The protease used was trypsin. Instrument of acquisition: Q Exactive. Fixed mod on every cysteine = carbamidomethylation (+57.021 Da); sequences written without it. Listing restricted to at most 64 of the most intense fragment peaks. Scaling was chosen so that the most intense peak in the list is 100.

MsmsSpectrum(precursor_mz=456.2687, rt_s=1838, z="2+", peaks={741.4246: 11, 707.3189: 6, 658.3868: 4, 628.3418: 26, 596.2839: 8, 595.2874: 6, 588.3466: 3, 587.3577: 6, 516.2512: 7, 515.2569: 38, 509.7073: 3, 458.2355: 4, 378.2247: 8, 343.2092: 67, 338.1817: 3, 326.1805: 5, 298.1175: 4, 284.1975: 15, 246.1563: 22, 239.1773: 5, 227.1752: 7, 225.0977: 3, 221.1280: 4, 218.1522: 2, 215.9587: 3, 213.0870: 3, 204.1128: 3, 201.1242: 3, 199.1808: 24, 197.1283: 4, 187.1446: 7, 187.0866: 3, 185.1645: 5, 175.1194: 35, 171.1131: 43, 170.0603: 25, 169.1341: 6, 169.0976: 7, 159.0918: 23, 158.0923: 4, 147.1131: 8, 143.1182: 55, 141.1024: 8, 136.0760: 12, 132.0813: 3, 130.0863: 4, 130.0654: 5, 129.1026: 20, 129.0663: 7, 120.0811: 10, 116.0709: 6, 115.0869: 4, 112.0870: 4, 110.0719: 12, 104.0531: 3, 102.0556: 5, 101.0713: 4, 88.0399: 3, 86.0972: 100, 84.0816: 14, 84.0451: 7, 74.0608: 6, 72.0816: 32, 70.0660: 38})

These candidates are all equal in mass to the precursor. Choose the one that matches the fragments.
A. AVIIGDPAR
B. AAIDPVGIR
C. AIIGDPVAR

A fits best.

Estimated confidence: very high, 99%
What each peak is:
| m/z | ion |
|---|---|
| 175.12 | y1 |
| 246.16 | y2 |
| 343.21 | y3 |
| 458.24 | y4 |
| 515.26 | y5 |
| 628.34 | y6 |
| 741.42 | y7 |
| 171.11 | b2 |
| 284.20 | b3 |
| 158.09 | y1-NH3 |
| 326.18 | y3-NH3 |
| 143.12 | a2 |
| 141.10 | int(PA-CO) |
| 169.10 | int(PA) |
| 199.18 | int(II-CO) |
| 213.09 | int(DP) |
| 227.18 | int(II) |
| 70.07 | immonium P |
| 72.08 | immonium V |
| 86.10 | immonium L/I |
| 88.04 | immonium D |
| 112.09 | immonium R-NH3 |